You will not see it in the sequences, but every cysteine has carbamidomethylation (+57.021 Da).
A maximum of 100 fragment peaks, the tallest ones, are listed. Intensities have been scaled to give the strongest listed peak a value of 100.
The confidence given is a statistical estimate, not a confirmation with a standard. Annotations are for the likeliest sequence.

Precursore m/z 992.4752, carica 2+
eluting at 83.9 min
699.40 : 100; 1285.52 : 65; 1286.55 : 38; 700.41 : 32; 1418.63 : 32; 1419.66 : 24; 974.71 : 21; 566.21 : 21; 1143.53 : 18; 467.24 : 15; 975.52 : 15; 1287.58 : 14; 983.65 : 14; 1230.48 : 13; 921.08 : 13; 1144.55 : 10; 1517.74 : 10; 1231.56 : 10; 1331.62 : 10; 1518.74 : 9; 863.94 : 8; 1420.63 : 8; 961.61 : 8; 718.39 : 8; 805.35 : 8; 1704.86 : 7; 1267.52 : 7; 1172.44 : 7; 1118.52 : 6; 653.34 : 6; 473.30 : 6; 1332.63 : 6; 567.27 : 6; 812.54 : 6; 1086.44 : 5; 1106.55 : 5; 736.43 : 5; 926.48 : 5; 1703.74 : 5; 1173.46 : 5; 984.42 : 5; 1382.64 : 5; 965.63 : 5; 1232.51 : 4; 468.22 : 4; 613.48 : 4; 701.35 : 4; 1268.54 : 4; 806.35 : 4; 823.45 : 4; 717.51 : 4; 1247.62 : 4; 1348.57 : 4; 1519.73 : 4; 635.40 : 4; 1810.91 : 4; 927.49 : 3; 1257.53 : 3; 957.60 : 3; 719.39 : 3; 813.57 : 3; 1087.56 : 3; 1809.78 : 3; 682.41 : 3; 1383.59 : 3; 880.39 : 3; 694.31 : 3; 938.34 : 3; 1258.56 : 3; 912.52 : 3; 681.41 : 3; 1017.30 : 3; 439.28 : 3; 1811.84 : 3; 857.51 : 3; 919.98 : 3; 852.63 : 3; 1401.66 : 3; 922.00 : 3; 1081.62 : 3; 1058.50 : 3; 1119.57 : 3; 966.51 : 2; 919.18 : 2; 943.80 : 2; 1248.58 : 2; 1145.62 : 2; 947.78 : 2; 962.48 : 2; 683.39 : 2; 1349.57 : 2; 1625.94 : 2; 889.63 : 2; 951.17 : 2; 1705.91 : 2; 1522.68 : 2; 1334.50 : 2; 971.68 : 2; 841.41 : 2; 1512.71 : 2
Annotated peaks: y6+ at 699.40, b11+ at 1285.52, b11+ isotope at 1286.55, y6+ isotope at 700.41, y13+ at 1418.63, y13+ isotope at 1419.66, b4+ at 566.21, y10+ at 1143.53, b3+ at 467.24, parent-H2O++ at 983.65, y11+ at 1230.48, y16++ at 921.08, y10+ isotope at 1144.55, y14+ at 1517.74, y11+ isotope at 1231.56, y12+ at 1331.62, y14+ isotope at 1518.74, b11-H2O+ at 1267.52, b10+ at 1172.44, b5+ at 653.34, y4+ at 473.30, y12+ isotope at 1332.63, b4+ isotope at 567.27, y7+ at 812.54, y9+ at 1086.44, b6-H2O+ at 736.43, y8+ at 926.48, y15+ at 1703.74, b10+ isotope at 1173.46, b12+ at 1382.64, b3+ isotope at 468.22, b7-H2O+ at 823.45, b16+ isotope at 1810.91, y8+ isotope at 927.49, a11+ at 1257.53, y7+ isotope at 813.57, y9+ isotope at 1087.56, b16+ at 1809.78, y6-NH3+ at 682.41, b12+ isotope at 1383.59, b8-H2O+ at 880.39, y6-H2O+ at 681.41, y13-NH3+ at 1401.66, b9+ at 1058.50, b7+ at 841.41
Leading candidate: (+42.01)-THWVSTSGCNIPENAIR
Estimated confidence: 99%
Not ruled out: none
Mass error: +4.5 ppm; Explained intensity: 70%; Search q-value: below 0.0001; Stretches of unproven order: N14-I16

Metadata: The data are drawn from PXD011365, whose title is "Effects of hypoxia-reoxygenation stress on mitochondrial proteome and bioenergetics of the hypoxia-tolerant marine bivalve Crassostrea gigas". Taxonomy: Magallana gigas. Recorded for this sample: material: gill mitochondria; extract: phosphoprotein-enriched mitochondrial proteins. Digestion was done with trypsin. MS2 fragmentation method: CID. Fragment tolerance: 0.5 m/z.